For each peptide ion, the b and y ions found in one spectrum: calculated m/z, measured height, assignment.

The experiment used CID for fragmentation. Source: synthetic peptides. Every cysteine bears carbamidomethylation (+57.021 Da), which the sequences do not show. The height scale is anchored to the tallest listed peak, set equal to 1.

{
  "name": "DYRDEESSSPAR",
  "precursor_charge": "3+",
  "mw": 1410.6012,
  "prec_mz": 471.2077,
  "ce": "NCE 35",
  "mzs": [172.108, 175.119, 215.624, 218.103, 246.156, 259.140, 275.616, 279.098, 302.656, 340.138, 343.209, 367.177, 404.659, 430.241, 435.199, 448.175, 489.212, 491.691, 517.273, 535.207, 550.226, 567.263, 583.733, 604.305, 619.252, 648.794, 679.268, 733.348, 808.311, 862.390, 895.343, 977.417, 982.375, 1069.407],
  "intensities": [0.090, 0.128, 0.056, 0.006, 0.059, 0.073, 0.013, 0.042, 0.149, 0.105, 1.000, 0.025, 0.627, 0.754, 0.136, 0.760, 0.035, 0.381, 0.799, 0.542, 0.061, 0.204, 0.084, 0.369, 0.124, 0.025, 0.198, 0.017, 0.226, 0.002, 0.054, 0.001, 0.038, 0.018],
  "annotation": ["y3(2+)", "y1", "y4(2+)", "b3(2+)", "y2", "y5(2+)", "b4(2+)", "b2", "y6(2+)", "b5(2+)", "y3", "y7(2+)", "b6(2+)", "y4", "b3", "b7(2+)", "y9(2+)", "b8(2+)", "y5", "b9(2+)", "b4", "y10(2+)", "b10(2+)", "y6", "b11(2+)", "y11(2+)", "b5", "y7", "b6", "y8", "b7", "y9", "b8", "b9"]
}

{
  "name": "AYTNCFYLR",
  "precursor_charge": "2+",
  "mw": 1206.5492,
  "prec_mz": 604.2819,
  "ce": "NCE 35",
  "mzs": [175.119, 235.108, 288.203, 336.155, 379.686, 436.708, 450.198, 451.266, 487.232, 568.763, 598.335, 610.229, 757.297, 758.365, 872.408, 920.361, 973.456, 1033.445, 1136.519],
  "intensities": [0.050, 0.182, 0.207, 0.154, 0.016, 0.012, 0.058, 0.309, 0.887, 0.210, 0.302, 0.027, 0.078, 0.373, 0.477, 0.083, 1.000, 0.108, 0.001],
  "annotation": ["y1", "b2", "y2", "b3", "y5(2+)", "y6(2+)", "b4", "y3", "y7(2+)", "y8(2+)", "y4", "b5", "b6", "y5", "y6", "b7", "y7", "b8", "y8"]
}

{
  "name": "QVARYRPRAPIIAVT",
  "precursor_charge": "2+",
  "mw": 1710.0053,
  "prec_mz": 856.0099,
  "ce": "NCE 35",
  "mzs": [299.171, 403.255, 436.248, 455.272, 469.295, 514.299, 516.339, 547.346, 549.818, 598.344, 613.392, 618.336, 628.877, 654.886, 684.429, 706.928, 711.428, 742.446, 746.947, 774.437, 791.981, 796.481, 840.530, 871.490, 937.583, 1027.591, 1093.684, 1098.628, 1195.681, 1256.747, 1308.765, 1412.849, 1421.849, 1492.886, 1591.954],
  "intensities": [0.010, 0.004, 0.005, 0.072, 0.011, 0.057, 0.012, 0.009, 0.069, 0.042, 0.082, 0.061, 0.046, 0.064, 0.096, 0.077, 0.127, 0.073, 0.402, 0.521, 1.000, 0.699, 0.308, 0.266, 0.418, 0.081, 0.085, 0.035, 0.008, 0.131, 0.005, 0.001, 0.005, 0.003, 0.004],
  "annotation": ["b3", "y4", "b7(2+)", "b4", "y9(2+)", "b8(2+)", "y5", "y10(2+)", "b9(2+)", "b10(2+)", "y6", "b5", "y11(2+)", "b11(2+)", "y7", "y12(2+)", "b12(2+)", "y13(2+)", "b13(2+)", "b6", "y14(2+)", "b14(2+)", "y8", "b7", "y9", "b8", "y10", "b9", "b10", "y11", "b11", "y12", "b12", "b13", "b14"]
}

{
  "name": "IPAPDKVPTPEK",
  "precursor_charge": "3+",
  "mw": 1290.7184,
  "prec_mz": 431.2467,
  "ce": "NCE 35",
  "mzs": [147.113, 187.108, 211.144, 276.155, 282.181, 286.158, 311.682, 335.692, 361.216, 373.208, 379.234, 399.740, 409.742, 457.253, 460.266, 474.256, 494.261, 505.779, 508.792, 541.298, 571.309, 573.314, 589.824, 622.356, 670.377, 721.424, 798.472, 818.477, 913.499, 919.525, 1010.552],
  "intensities": [0.009, 0.015, 0.042, 0.001, 0.021, 0.152, 0.004, 0.087, 0.164, 0.045, 0.008, 0.020, 0.009, 0.004, 0.016, 0.016, 0.017, 0.223, 0.002, 0.191, 0.284, 0.060, 1.000, 0.086, 0.017, 0.031, 0.004, 0.001, 0.001, 0.001, 0.011],
  "annotation": ["y1", "y3(2+)", "b2", "y2", "b3", "y5(2+)", "b6(2+)", "y6(2+)", "b7(2+)", "y3", "b4", "y7(2+)", "b8(2+)", "y8(2+)", "b9(2+)", "y4", "b5", "y9(2+)", "b10(2+)", "y10(2+)", "y5", "b11(2+)", "y11(2+)", "b6", "y6", "b7", "y7", "b8", "y8", "b9", "y9"]
}

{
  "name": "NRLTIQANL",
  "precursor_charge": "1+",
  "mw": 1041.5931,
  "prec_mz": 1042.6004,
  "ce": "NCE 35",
  "mzs": [384.235, 445.241, 485.283, 558.325, 598.367, 659.372, 726.426, 772.456, 797.463, 911.506, 928.557],
  "intensities": [0.065, 0.113, 0.092, 0.031, 0.155, 0.006, 0.304, 0.037, 0.337, 1.000, 0.223],
  "annotation": ["b3", "y4", "b4", "y5", "b5", "y6", "b6", "y7", "b7", "b8", "y8"]
}

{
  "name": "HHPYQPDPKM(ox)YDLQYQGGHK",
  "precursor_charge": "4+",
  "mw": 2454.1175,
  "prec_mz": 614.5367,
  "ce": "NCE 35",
  "mzs": [176.096, 179.085, 186.593, 230.450, 254.122, 263.640, 268.124, 273.137, 275.125, 284.172, 292.465, 332.154, 341.193, 345.172, 349.174, 367.514, 372.178, 398.215, 403.528, 416.526, 438.193, 452.540, 465.743, 495.238, 509.222, 523.257, 526.273, 527.589, 535.241, 546.917, 550.767, 589.603, 598.282, 624.285, 643.958, 663.300, 678.306, 686.644, 689.337, 695.323, 705.651, 705.817, 727.674, 742.354, 760.353, 763.330, 770.345, 773.360, 790.880, 817.395, 819.872, 848.393, 875.379, 896.920, 930.479, 960.949, 965.433, 972.432, 1029.462, 1042.481, 1045.506, 1086.484, 1100.527, 1208.569, 1355.605, 1580.753],
  "intensities": [0.001, 0.007, 0.007, 0.032, 0.055, 0.028, 0.028, 0.007, 0.375, 0.036, 0.021, 0.229, 0.037, 0.079, 0.020, 0.017, 0.039, 0.152, 0.015, 0.059, 0.140, 0.027, 0.359, 0.070, 0.226, 0.058, 0.189, 0.116, 0.151, 0.085, 0.067, 0.017, 0.318, 0.017, 0.050, 0.227, 0.088, 0.031, 0.517, 0.046, 0.037, 0.037, 0.022, 0.069, 0.061, 0.542, 0.113, 0.243, 0.507, 0.113, 0.306, 0.075, 1.000, 0.378, 0.056, 0.010, 0.026, 0.011, 0.018, 0.041, 0.039, 0.010, 0.014, 0.004, 0.004, 0.004],
  "annotation": ["y5(3+)", "b4(3+)", "b3(2+)", "y6(3+)", "b6(3+)", "y5(2+)", "b4(2+)", "y7(3+)", "b2", "y2", "b7(3+)", "b5(2+)", "y3", "y6(2+)", "y9(3+)", "b9(3+)", "b3", "y4", "y10(3+)", "b10(3+)", "b7(2+)", "y11(3+)", "y8(2+)", "y12(3+)", "b12(3+)", "y9(2+)", "y5", "y13(3+)", "b4", "b13(3+)", "b9(2+)", "b14(3+)", "y15(3+)", "b10(2+)", "b15(3+)", "b5", "y11(2+)", "b16(3+)", "y6", "y17(3+)", "b17(3+)", "b11(2+)", "y18(3+)", "y12(2+)", "b6", "b12(2+)", "b19(3+)", "y19(3+)", "y13(2+)", "y7", "b13(2+)", "y14(2+)", "b7", "y15(2+)", "y8", "y16(2+)", "b15(2+)", "b8", "b16(2+)", "y17(2+)", "y9", "b18(2+)", "b9", "y10", "y11", "y13"]
}

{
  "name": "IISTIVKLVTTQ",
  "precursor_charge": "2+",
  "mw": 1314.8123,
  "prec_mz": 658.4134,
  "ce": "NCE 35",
  "mzs": [227.175, 248.124, 314.207, 345.213, 349.172, 378.255, 415.255, 448.240, 451.289, 484.331, 501.813, 528.339, 534.855, 545.329, 561.324, 585.379, 601.871, 627.408, 689.419, 755.503, 788.488, 868.587, 901.572, 967.655, 1002.619, 1068.703, 1089.651, 1169.750, 1202.735],
  "intensities": [0.085, 0.113, 0.035, 0.003, 0.379, 0.006, 0.105, 0.068, 0.004, 0.014, 0.014, 0.344, 0.005, 0.036, 0.127, 0.019, 0.049, 0.149, 0.214, 0.076, 0.878, 0.104, 0.107, 1.000, 0.049, 0.208, 0.363, 0.161, 0.006],
  "annotation": ["b2", "y2", "b3", "y6(2+)", "y3", "b7(2+)", "b4", "y4", "y8(2+)", "b9(2+)", "y9(2+)", "b5", "b10(2+)", "y10(2+)", "y5", "b11(2+)", "y11(2+)", "b6", "y6", "b7", "y7", "b8", "y8", "b9", "y9", "b10", "y10", "b11", "y11"]
}

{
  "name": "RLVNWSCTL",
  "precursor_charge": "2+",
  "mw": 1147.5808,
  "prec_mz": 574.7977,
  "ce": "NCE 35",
  "mzs": [233.150, 242.156, 270.192, 335.195, 369.261, 378.711, 393.180, 458.727, 480.212, 483.304, 509.250, 666.292, 669.383, 756.415, 780.334, 879.403, 916.446, 992.487, 1017.493],
  "intensities": [0.272, 0.039, 0.041, 0.011, 0.374, 0.092, 0.217, 0.026, 0.380, 0.245, 1.000, 0.148, 0.649, 0.363, 0.274, 0.040, 0.539, 0.002, 0.195],
  "annotation": ["y2", "b4(2+)", "b2", "b5(2+)", "b3", "b6(2+)", "y3", "b7(2+)", "y4", "b4", "b8(2+)", "y5", "b5", "b6", "y6", "y7", "b7", "y8", "b8"]
}

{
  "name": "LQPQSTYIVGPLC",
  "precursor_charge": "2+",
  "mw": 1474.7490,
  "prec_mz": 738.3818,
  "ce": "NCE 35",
  "mzs": [242.150, 292.133, 339.203, 389.185, 446.207, 467.261, 545.275, 554.293, 655.341, 658.359, 818.404, 821.423, 922.470, 931.488, 1009.502, 1030.557, 1087.578, 1137.561, 1234.614, 1297.715],
  "intensities": [0.004, 0.017, 0.008, 0.033, 0.767, 0.019, 0.189, 0.022, 0.112, 0.173, 0.136, 0.134, 0.027, 0.189, 0.033, 1.000, 0.042, 0.001, 0.012, 0.036],
  "annotation": ["b2", "y2", "b3", "y3", "y4", "b4", "y5", "b5", "b6", "y6", "b7", "y7", "y8", "b8", "y9", "b9", "b10", "y10", "y11", "b12"]
}